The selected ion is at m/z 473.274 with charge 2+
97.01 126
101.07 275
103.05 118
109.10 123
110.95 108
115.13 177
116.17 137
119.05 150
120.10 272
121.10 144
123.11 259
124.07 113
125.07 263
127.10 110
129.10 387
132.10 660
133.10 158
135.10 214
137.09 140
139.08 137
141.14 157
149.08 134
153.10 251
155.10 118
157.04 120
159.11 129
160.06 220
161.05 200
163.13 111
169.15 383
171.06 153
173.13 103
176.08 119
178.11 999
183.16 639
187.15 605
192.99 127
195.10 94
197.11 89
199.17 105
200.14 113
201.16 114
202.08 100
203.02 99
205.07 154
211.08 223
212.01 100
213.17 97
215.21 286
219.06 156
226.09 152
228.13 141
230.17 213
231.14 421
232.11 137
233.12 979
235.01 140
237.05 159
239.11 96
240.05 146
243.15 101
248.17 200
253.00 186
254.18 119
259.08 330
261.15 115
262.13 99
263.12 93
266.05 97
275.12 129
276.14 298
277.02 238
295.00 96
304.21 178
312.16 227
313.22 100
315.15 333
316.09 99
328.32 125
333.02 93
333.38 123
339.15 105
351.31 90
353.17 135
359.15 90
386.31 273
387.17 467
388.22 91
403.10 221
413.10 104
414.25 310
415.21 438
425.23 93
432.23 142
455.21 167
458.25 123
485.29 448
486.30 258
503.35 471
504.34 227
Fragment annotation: a1 at 101.07, immonium F at 120.10, y1 at 132.10, y2 at 233.12, a2 at 248.17, b2-NH3 at 259.08, b2 at 276.14, b3-H2O at 315.15, b3 at 333.02, b4 at 432.23, b5 at 503.35
First choice: QFGVAPLTI
Reliability: 50%
Competing matches: QFGVAPITI (prob. 50%)
The sequence fits with Ile and with Leu.
Precursor neutral mass: 944.533 Da

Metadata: For digestion, trypsin was used. Precursor fragmentation: HCD. Fragment m/z values are accurate only to about 0.5.